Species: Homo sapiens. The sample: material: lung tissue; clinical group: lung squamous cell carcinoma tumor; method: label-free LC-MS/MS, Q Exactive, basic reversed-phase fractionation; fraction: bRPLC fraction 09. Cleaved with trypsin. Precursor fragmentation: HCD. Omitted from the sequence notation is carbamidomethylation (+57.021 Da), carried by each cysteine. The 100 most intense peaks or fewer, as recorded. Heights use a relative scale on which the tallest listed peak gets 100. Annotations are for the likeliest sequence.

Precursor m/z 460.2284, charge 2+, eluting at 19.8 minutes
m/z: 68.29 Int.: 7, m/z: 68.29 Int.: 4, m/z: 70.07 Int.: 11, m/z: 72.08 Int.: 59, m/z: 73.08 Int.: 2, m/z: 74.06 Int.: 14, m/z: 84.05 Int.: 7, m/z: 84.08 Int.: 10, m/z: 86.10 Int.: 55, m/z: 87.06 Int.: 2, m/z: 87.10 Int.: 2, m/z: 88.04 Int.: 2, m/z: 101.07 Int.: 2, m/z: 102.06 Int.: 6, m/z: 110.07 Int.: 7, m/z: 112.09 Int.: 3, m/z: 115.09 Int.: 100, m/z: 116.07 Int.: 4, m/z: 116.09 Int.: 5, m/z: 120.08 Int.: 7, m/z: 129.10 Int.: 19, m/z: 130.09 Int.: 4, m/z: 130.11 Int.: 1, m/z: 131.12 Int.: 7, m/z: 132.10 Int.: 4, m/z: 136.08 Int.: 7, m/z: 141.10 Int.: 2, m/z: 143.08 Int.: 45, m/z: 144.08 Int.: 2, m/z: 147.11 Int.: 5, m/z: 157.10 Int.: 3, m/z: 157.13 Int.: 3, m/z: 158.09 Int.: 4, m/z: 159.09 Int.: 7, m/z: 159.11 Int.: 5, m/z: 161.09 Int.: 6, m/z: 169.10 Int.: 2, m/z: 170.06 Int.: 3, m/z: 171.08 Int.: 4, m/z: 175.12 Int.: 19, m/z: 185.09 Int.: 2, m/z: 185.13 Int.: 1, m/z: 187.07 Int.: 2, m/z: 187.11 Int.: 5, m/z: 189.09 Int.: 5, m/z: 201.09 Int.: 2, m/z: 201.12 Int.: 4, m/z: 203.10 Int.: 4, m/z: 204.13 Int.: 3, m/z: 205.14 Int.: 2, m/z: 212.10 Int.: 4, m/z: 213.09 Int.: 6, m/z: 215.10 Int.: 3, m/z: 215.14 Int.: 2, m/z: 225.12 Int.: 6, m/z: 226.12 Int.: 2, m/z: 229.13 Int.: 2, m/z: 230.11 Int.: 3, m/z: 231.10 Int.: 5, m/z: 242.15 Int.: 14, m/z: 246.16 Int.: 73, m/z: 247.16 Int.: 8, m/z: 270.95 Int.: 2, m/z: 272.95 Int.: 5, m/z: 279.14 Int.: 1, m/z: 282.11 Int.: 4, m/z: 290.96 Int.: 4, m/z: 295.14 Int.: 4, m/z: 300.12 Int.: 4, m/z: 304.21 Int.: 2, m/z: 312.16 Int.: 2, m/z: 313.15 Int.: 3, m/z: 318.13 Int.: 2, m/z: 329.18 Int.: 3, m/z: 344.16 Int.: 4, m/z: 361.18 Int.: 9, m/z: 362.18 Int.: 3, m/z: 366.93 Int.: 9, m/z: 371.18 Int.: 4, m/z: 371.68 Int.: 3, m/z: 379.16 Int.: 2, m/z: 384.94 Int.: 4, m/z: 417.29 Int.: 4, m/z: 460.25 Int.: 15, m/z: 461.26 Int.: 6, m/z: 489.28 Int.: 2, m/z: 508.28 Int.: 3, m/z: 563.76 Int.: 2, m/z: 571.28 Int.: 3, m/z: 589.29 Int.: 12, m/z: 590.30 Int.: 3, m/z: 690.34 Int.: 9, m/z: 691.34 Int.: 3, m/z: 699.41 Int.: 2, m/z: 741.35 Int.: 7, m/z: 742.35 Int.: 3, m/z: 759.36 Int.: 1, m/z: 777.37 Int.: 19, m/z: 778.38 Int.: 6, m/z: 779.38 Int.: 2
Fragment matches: 175.12 is y1, 246.16 is y2, 361.18 is y3, 589.29 is y5, 690.34 is y6, 777.37 is y7, 143.08 is b1, 230.11 is b2, 158.09 is y1-17, 229.13 is y2-17, 344.16 is y3-17, 571.28 is y5-18, 759.36 is y7-18, 212.10 is b2-18, 313.15 is b3-18, 115.09 is a1, 161.09 is internal-ST-28, 171.08 is internal-ST-18, 187.07 is internal-DA, 187.11 is internal-VD-28, 189.09 is internal-ST, 203.10 is internal-TE-28, 213.09 is internal-TE-18, 215.10 is internal-VD, 231.10 is internal-TE, 300.12 is internal-STE-18, 318.13 is internal-STE, 72.08 is V immonium, 74.06 is T immonium, 84.05 is E-18 immonium, 88.04 is D immonium, 102.06 is E immonium, 112.09 is R-17 immonium, 73.08 is V immonium isotope, 116.09 is a1 isotope, 144.08 is b1 isotope, 247.16 is y2 isotope, 590.30 is y5 isotope, 691.34 is y6 isotope, 778.38 is y7 isotope, 779.38 is y7 2nd isotope
Sequence: (carb)-VSTEVDAR (0.99)
Theoretical neutral mass: 918.4407 Da
Precursor error: +1.7 ppm
Bond coverage: 6 of 7
Protein match: Transaldolase (TALDO1, P37837)
Residues: 103-110
Precursor neutral mass: 918.442 Da
Residues the ladder does not order: E4-V5